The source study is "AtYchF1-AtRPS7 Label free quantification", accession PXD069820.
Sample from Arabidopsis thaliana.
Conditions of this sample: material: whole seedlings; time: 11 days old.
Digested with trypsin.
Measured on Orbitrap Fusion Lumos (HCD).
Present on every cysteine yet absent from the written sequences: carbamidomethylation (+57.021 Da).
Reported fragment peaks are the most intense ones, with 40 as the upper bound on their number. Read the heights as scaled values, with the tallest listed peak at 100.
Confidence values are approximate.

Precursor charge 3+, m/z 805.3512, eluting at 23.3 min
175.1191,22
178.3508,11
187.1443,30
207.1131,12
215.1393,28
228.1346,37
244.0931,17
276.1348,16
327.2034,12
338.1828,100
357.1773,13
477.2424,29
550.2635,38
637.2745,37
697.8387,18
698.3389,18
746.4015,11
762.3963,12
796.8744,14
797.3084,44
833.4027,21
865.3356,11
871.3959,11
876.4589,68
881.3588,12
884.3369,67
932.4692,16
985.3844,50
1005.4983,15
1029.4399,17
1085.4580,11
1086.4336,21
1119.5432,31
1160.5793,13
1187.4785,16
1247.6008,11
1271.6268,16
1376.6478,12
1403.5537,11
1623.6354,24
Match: INEPSLHGYTDTTTSCCGTGSR (prob. 99%)
Monoisotopic mass: 2413.0274 Da
Share of listed intensity explained: 52%
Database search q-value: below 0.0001
From protein: GDSL esterase/lipase At3g14220 (At3g14220, Q9LJP2)
Measured neutral mass: 2413.032 Da
Residues whose order the peaks leave open: I1-N2, P4-H7, G8-Y9, T10-D11, G18-S21
Matched peaks:
175.1191 y1
477.2424 y5
637.2745 y6
797.3084 y7
884.3369 y8
985.3844 y9
1086.4336 y10
1187.4785 y11
1403.5537 y13
1623.6354 y15
1029.4399 y19(2+)
228.1346 b2
357.1773 b3
244.0931 internal-NE
338.1828 internal-SLH
Apparently also in the isolation window: YASEDLVEQQTEAK/2 at m/z 805.88, with y7 833.4027, y8 932.4692, y10 1160.5793, y12 1376.6478